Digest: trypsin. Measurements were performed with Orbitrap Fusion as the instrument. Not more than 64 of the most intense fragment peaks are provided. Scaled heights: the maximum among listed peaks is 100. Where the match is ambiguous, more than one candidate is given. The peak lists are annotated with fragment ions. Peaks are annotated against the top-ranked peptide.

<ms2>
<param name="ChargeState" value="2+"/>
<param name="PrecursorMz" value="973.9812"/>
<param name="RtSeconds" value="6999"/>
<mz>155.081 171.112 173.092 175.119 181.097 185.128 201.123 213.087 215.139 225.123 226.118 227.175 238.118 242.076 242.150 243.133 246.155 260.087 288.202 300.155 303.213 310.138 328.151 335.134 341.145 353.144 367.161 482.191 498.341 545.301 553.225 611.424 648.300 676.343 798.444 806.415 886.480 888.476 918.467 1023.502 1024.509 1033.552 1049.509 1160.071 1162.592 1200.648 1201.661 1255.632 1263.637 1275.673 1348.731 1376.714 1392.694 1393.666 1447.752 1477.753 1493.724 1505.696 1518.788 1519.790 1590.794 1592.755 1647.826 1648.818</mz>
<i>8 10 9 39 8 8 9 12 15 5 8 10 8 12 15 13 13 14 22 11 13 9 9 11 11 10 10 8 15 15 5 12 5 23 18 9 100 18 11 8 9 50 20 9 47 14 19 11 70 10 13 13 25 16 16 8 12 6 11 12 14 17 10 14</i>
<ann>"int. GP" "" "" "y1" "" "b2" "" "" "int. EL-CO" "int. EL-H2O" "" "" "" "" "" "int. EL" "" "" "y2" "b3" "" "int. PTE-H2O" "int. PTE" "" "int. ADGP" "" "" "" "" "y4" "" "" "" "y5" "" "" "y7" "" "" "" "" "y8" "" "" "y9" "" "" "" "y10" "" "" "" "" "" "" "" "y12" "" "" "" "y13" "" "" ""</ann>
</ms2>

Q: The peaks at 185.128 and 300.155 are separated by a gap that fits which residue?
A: Delta = 115.027; match: aspartate (D) (residue mass 115.027).

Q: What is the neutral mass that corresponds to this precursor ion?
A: The calculation (m/z − 1.00728) × 2 returns 1945.948 Da.

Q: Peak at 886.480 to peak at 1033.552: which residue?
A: Here the gap is 147.072, a match for phenylalanine (F) with its residue mass of 147.068.

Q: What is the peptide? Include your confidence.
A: LADGPTETEFPIMQELR
ID confidence: firm, 99%

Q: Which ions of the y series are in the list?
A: y1, y2, y4, y5, y7, y8, y9, y10, y12 and y13.

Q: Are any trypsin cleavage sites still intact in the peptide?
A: No missed sites.

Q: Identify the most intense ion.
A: m/z 886.480 is labelled y7, which refers to the last 7 residues (PIMQELR), charge 1+.